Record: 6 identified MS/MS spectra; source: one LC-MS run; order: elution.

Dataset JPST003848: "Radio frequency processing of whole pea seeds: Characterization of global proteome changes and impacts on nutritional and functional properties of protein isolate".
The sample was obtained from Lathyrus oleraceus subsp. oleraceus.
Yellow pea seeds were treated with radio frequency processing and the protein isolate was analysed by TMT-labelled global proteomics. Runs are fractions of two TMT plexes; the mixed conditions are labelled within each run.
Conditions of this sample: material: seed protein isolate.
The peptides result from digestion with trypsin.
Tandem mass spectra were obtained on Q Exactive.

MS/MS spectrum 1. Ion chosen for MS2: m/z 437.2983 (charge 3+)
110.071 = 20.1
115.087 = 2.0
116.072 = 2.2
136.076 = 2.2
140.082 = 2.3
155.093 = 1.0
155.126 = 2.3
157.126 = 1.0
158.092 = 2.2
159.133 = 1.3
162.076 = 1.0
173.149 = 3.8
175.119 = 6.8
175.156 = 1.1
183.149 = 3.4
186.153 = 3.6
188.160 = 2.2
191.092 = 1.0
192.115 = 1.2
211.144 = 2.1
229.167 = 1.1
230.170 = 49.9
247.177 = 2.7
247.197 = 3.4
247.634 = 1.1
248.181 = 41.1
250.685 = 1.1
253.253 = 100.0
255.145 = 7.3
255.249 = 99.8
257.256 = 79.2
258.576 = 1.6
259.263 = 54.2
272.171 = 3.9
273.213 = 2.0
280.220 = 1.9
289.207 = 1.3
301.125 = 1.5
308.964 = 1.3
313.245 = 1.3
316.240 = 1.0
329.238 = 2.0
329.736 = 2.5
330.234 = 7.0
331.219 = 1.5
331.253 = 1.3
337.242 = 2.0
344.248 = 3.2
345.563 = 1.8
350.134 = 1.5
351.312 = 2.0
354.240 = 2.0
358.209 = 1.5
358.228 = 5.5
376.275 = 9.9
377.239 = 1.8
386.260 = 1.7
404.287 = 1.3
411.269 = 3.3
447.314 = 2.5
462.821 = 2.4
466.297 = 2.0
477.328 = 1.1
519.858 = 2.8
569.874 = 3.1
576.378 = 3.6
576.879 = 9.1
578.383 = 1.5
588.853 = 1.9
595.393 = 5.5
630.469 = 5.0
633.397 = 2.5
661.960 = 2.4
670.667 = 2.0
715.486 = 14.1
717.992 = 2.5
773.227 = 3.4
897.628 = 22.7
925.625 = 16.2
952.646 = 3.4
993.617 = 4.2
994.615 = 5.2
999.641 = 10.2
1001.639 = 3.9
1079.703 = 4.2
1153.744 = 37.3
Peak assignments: 158.092 [y1-NH3], 175.119 [y1], 230.170 [cleaved tag], 255.145 [y2-NH3], 272.171 [y2], 330.234 [a1], 358.228 [b1], 519.858 [b5²⁺], 595.393 [y5], 715.486 [b2], 897.628 [a4], 925.625 [b4], 952.646 [y6]
Peptide: [TMT6plex]-QK[TMT6plex]PILPR, 0.90
Matched intensity: 20%

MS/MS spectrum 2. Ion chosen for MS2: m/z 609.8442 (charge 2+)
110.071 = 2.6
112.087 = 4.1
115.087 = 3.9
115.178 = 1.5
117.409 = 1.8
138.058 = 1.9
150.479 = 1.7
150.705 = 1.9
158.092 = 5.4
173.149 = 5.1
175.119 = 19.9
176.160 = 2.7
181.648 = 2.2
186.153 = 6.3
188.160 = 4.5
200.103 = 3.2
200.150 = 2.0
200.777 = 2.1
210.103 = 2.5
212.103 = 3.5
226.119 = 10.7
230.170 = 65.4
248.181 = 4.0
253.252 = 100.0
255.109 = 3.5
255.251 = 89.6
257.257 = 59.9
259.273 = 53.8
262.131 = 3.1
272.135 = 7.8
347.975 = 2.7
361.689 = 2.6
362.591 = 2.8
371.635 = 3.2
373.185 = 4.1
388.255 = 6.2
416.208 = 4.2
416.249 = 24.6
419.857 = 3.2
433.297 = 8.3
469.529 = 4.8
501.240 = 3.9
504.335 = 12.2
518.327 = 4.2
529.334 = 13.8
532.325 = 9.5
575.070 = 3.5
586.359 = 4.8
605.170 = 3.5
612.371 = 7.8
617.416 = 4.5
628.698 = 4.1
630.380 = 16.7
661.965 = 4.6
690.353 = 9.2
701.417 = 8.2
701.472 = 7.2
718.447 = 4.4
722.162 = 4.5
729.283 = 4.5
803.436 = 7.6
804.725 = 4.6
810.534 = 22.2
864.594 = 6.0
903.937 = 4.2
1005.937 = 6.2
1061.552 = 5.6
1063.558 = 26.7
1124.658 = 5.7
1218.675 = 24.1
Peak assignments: 112.087 [Imm-R-NH3], 158.092 [y1-NH3], 175.119 [y1], 230.170 [cleaved tag], 272.135 [y2-NH3], 373.185 [y3-NH3], 388.255 [a1], 416.249 [b1], 501.240 [y4-NH3], 529.334 [b2], 612.371 [b3-H2O], 630.380 [b3], 690.353 [y6], 701.417 [b4], 803.436 [y7], 1218.675 [precursor]
Peptide: [TMT6plex]-WITAQTNR, 0.95
Matched intensity: 29%

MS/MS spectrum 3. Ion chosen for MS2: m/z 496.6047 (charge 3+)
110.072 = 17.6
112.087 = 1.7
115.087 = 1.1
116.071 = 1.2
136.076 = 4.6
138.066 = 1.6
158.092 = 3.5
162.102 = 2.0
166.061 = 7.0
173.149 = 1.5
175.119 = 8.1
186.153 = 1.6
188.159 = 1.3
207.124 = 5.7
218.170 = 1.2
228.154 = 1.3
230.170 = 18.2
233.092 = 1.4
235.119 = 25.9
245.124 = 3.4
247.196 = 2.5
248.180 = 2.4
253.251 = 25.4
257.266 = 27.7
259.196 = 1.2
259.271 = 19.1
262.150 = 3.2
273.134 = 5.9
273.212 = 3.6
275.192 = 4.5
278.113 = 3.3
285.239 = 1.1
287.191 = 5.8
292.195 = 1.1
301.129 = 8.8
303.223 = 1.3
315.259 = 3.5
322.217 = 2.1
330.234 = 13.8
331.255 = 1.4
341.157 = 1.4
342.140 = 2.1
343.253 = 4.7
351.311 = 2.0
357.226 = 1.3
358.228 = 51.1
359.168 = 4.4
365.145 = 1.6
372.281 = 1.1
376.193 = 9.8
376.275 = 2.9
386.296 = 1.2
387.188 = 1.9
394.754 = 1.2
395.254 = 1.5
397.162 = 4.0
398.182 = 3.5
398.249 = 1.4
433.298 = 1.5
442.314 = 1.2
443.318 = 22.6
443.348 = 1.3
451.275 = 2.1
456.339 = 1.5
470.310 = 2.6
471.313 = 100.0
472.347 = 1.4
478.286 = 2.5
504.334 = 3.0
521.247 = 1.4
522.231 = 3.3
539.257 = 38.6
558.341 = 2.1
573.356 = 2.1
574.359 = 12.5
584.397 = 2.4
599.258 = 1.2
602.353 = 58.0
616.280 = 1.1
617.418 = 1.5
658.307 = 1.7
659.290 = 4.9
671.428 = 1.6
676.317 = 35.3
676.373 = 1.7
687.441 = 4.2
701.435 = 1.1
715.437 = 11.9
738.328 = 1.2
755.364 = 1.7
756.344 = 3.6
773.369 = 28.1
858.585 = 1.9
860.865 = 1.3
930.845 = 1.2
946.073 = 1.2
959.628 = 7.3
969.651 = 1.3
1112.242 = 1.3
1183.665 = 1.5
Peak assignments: 110.072 [Imm-H], 112.087 [Imm-R-NH3], 136.076 [Imm-Y], 158.092 [y1-NH3], 175.119 [y1], 207.124 [internal-PH-CO], 230.170 [cleaved tag], 235.119 [internal-PH], 245.124 [y2-NH3], 259.196 [a1], 262.150 [y2], 273.134 [internal-HY-CO], 278.113 [internal-YN], 287.191 [b1], 301.129 [internal-HY], 330.234 [a2], 358.228 [b2], 359.168 [y3-NH3], 365.145 [internal-YNS], 376.193 [y3], 387.188 [y6²⁺], 398.182 [internal-PHY], 443.318 [a3], 471.313 [b3], 521.247 [y4-H2O], 522.231 [y4-NH3], 539.257 [y4], 574.359 [a4], 599.258 [internal-PHYNS], 602.353 [b4], 658.307 [y5-H2O], 659.290 [y5-NH3], 676.317 [y5], 687.441 [a5], 715.437 [b5], 755.364 [y6-H2O], 756.344 [y6-NH3], 773.369 [y6]
Peptide: [TMT6plex]-GALMLPHYNSR, 0.99
Matched intensity: 74%

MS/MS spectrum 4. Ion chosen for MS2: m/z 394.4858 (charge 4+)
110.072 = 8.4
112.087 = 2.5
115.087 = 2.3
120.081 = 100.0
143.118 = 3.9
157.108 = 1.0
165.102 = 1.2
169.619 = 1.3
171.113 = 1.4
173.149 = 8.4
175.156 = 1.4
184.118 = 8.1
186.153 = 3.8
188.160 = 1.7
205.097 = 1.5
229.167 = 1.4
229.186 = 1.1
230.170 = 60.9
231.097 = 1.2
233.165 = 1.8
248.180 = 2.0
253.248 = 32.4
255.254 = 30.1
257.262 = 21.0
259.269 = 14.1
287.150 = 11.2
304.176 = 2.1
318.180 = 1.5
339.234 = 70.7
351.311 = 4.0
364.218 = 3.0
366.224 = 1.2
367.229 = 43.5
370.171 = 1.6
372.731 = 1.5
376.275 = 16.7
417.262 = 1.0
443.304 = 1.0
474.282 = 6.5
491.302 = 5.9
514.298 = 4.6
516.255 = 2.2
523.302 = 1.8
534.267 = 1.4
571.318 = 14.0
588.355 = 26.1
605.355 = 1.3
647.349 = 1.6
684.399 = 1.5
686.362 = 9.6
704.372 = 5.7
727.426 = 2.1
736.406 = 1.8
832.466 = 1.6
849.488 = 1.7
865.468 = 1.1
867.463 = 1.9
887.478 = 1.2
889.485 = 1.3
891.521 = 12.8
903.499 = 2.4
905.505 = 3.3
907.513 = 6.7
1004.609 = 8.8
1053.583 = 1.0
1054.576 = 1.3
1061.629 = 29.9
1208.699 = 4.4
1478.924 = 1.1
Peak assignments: 110.072 [Imm-H], 112.087 [Imm-R-NH3], 120.081 [Imm-F], 143.118 [internal-GL-CO], 171.113 [internal-GL], 184.118 [b1²⁺], 205.097 [internal-FG], 230.170 [cleaved tag], 304.176 [internal-FR], 318.180 [internal-FGL], 339.234 [a1], 364.218 [y4-NH3²⁺], 367.229 [b1], 372.731 [y4²⁺], 376.275 [y1], 417.262 [internal-LFR], 474.282 [internal-GLFR], 491.302 [y2], 514.298 [b2], 516.255 [internal-FRPD], 571.318 [b3], 588.355 [y3], 684.399 [b4], 727.426 [y4-NH3], 891.521 [y5], 1004.609 [y6], 1061.629 [y7], 1208.699 [y8]
Peptide: [TMT6plex]-HFGLFRPDK[TMT6plex], 0.99
Matched intensity: 70%

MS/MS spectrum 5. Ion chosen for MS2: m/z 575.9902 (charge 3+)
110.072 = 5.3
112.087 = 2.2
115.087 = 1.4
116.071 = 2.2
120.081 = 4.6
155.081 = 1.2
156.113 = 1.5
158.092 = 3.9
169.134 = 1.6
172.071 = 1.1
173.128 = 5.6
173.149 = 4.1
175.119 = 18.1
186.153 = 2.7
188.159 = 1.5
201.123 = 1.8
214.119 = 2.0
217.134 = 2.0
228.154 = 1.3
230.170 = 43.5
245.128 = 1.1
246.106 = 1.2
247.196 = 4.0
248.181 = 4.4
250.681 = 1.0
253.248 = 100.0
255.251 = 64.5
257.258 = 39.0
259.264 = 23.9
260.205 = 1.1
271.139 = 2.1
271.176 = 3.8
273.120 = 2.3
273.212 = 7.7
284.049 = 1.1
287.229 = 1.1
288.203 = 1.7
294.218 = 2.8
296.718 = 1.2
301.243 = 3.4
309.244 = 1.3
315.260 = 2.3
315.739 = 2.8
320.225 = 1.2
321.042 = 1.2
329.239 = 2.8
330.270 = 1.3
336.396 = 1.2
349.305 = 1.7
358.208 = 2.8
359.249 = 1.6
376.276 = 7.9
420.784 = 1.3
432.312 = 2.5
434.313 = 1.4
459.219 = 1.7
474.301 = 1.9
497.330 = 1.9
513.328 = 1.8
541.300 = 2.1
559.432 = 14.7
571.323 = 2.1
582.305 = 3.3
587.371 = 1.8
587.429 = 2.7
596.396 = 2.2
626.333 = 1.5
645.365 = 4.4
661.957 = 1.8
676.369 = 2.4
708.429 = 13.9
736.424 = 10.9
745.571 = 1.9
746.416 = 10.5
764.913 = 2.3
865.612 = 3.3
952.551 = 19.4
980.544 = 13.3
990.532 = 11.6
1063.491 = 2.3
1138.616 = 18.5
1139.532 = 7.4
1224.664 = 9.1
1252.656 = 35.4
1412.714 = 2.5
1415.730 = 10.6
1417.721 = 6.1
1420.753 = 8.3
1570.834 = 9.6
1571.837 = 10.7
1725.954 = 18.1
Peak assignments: 112.087 [Imm-R-NH3], 120.081 [Imm-F], 158.092 [y1-NH3], 175.119 [y1], 230.170 [cleaved tag], 271.139 [internal-GNV], 271.176 [y2-NH3], 273.120 [internal-TGN], 288.203 [y2], 294.218 [b1²⁺], 358.208 [y3-NH3], 474.301 [y4], 541.300 [b5²⁺], 559.432 [a1], 571.323 [y5-NH3], 587.429 [b1], 645.365 [y6], 676.369 [b8²⁺], 708.429 [a2], 736.424 [b2], 746.416 [y7], 952.551 [a4], 980.544 [b4], 990.532 [y9], 1138.616 [b6], 1139.532 [y10], 1224.664 [a7], 1252.656 [b7], 1420.753 [b9-H2O], 1725.954 [precursor]
Peptide: [+229.1629]-K[+229.1629]C[+45.9877]PFTGNVSIR, 0.90

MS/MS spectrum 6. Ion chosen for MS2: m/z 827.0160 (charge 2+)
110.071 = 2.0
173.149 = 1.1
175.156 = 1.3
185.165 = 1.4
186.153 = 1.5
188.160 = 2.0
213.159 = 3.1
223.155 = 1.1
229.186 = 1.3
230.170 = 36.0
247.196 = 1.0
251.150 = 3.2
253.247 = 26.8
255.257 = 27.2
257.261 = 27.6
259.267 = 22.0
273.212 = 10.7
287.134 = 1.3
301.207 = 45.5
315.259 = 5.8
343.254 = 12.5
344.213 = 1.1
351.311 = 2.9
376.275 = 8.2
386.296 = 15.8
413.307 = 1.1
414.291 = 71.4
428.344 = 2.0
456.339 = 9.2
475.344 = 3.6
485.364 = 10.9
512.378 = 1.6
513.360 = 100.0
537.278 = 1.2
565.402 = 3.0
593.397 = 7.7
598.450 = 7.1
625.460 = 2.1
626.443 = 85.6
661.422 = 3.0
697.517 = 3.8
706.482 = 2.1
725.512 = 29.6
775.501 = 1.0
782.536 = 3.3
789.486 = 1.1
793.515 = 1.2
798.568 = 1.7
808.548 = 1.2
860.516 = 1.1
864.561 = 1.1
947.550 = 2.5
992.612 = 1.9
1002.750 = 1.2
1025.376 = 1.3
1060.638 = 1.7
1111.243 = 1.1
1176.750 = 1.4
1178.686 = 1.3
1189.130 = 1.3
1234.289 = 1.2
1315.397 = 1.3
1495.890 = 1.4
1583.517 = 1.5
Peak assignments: 110.071 [Imm-H], 230.170 [cleaved tag], 315.259 [a1], 343.254 [b1], 376.275 [y1], 428.344 [a2], 456.339 [b2], 475.344 [y2], 565.402 [a3], 593.397 [b3], 661.422 [y3], 706.482 [b4], 775.501 [b5-H2O], 789.486 [y4], 793.515 [b5], 860.516 [y5], 947.550 [y6], 992.612 [b7], 1060.638 [y7], 1178.686 [b8]
Peptide: [TMT6plex]-LLHLSAQWVK[TMT6plex], 0.90
Matched intensity: 17%